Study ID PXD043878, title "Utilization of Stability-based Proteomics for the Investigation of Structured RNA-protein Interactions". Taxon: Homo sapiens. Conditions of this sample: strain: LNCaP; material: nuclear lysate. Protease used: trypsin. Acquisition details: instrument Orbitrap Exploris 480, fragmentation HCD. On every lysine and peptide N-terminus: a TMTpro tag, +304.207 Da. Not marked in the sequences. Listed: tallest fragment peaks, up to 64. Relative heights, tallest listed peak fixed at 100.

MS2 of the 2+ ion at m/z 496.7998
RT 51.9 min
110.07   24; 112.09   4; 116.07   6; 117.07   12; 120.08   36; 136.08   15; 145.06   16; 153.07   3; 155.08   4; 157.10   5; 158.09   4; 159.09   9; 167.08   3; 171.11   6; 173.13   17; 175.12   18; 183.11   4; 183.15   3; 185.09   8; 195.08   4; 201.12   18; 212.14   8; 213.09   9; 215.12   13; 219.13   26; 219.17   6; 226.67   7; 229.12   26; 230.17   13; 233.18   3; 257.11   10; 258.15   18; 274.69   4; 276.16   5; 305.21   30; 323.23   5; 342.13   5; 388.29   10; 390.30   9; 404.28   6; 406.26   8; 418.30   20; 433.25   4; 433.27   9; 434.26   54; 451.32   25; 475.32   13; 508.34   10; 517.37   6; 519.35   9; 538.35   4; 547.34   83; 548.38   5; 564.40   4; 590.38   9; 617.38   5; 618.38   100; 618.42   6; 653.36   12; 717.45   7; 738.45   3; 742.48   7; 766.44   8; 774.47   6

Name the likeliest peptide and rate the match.
ELAVGSL
Probability: 0.99

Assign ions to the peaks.
219.13 (y2); 276.16 (y3); 434.26 (b1); 547.34 (b2); 618.38 (b3); 717.45 (b4); 774.47 (b5); 201.12 (y2-H2O); 258.15 (y3-H2O); 406.26 (a1); 519.35 (a2); 590.38 (a3); 117.07 (internal GS-CO); 145.06 (internal GS); 157.10 (internal VG); 171.11 (internal AV); 305.21 (tag ion)

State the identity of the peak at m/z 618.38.
The identity of the m/z 618.38 peak is b3: the first 3 residues (ELA), charge 1+.

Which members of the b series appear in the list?
b1, b2, b3, b4 and b5.